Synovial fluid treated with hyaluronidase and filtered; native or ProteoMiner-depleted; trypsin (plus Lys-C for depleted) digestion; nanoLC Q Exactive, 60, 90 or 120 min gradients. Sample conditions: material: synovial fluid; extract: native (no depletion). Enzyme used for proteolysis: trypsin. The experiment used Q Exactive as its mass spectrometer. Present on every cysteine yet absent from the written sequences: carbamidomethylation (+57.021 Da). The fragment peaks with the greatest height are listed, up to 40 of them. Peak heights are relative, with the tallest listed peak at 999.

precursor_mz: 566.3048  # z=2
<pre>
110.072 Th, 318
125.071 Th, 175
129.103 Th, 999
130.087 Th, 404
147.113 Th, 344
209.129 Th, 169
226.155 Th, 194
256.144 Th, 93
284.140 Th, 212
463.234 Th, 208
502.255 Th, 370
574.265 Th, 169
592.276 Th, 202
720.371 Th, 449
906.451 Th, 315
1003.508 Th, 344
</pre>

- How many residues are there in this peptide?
  9 residues long.

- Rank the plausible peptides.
  KPWKECGVK, high

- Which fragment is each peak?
  129.103 y1-H2O | 720.371 y6 | 130.087 y1-NH3 | 502.255 y8++ | 1003.508 y8 | 147.113 y1 | 906.451 y7 | 284.140 PW internal | 463.234 y4 | 592.276 y5 | 226.155 b2 | 574.265 y5-H2O | 209.129 b2-NH3 | 256.144 PW-CO internal

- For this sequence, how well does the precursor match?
  With a calculated m/z of 566.3026, the error comes to +3.9 ppm.

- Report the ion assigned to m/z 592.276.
  Peak m/z 592.276 -> y5: the last 5 residues (ECGVK), charge 1+.

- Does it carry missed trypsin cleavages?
  No cut occurred after K4, so the count is 1.

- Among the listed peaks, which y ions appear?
  y1, y4, y5, y6, y7 and y8.